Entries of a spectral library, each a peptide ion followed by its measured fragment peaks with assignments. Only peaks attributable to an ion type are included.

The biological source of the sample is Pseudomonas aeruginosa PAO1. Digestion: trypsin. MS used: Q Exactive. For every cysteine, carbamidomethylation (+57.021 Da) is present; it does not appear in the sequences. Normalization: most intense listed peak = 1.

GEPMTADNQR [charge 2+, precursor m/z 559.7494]
> 158.093 ... 0.069 "y1-NH3"
> 159.077 ... 0.123 "a2"
> 175.119 ... 0.419 "y1"
> 187.071 ... 0.097 "b2"
> 201.106 ... 0.479 "internal PM-CO"
> 229.102 ... 0.259 "internal PM"
> 330.150 ... 0.084 "internal PMT"
> 417.218 ... 0.081 "y3"
> 457.714 ... 0.324 "y8-H2O++"
> 466.717 ... 0.486 "y8++"
> 603.288 ... 0.254 "y5"
> 704.335 ... 1.000 "y6"
> 835.373 ... 0.307 "y7"
> 932.431 ... 0.125 "y8"
Estimated confidence: almost certain